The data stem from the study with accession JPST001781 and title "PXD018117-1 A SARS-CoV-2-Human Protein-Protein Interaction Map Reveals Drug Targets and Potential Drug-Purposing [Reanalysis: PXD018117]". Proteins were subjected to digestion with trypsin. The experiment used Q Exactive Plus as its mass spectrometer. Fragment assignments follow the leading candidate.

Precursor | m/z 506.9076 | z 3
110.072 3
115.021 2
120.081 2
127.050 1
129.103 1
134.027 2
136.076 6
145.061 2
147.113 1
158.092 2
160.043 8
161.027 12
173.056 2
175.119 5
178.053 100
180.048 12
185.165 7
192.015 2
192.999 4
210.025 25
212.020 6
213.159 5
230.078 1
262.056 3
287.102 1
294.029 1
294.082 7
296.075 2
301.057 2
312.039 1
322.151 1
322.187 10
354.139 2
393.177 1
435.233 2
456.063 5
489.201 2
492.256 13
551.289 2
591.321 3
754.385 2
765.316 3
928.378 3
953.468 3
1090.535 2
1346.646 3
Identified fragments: immonium H at 110.072 | immonium Y at 136.076 | a2 at 145.061 | y1-NH3 at 158.092 | b2 at 173.056 | y1 at 175.119 | b3 at 230.078 | y3 at 435.233 | y4 at 492.256 | y5 at 591.321 | y6 at 754.385 | b8 at 765.316 | b9 at 928.378 | y8 at 953.468 | y9 at 1090.535 | y12 at 1346.646
Best hit: DGGAQHAQYVGPYR
Chance of being right: 0.99
Calculated mass: 1517.7011 Da; Intensity explained: 19%; Backbone bonds with an ion: 9 of 13; Order not shown by the fragments: D1-G2, A4-Q5, A7-Q8, P12-Y13